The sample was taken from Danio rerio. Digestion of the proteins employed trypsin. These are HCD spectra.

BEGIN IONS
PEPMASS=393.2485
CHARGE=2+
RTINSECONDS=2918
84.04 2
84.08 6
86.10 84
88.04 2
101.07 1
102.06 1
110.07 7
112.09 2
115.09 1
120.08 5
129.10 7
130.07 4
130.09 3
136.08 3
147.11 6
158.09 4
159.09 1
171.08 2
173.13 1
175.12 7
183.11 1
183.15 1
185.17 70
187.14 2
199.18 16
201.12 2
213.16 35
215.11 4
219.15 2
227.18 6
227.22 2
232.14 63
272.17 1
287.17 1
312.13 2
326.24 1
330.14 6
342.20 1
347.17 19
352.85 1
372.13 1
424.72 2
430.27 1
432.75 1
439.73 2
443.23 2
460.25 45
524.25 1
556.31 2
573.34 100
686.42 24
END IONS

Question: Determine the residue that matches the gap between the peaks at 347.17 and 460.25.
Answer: Observed 113.08, residue mass 113.08, matched to leucine or isoleucine (L/I).

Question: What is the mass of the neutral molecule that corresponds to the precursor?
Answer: 784.482 Da, found by subtracting 1.00728 from the m/z and multiplying the difference by 2.

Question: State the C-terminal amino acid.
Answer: Arginine (R).

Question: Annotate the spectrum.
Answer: y1 +R = 175.12; y2 +G = 232.14; y3 +D = 347.17; y4 +I = 460.25; y5 +I = 573.34; y5²⁺ = 287.17; y6 +L = 686.42; b2 +VL = 213.16; b3 +I = 326.24; y1-NH3 = 158.09; y2-NH3 = 215.11; y3-NH3 = 330.14; y4-NH3 = 443.23; y5-NH3 = 556.31; a2 = 185.17; internal LI-CO = 199.18; internal LI = 227.18; internal IID = 342.20; imm(L/I) = 86.10; imm(D) = 88.04; imm(R-NH3) = 112.09

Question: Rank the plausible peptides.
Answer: VLIIDGR
Confidence: 0.99
Other contenders: nothing close

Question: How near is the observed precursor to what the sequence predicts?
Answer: m/z calculated: 393.2476. Resulting error: +2.2 ppm.

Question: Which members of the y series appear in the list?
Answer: y1, y2, y3, y4, y5 and y6.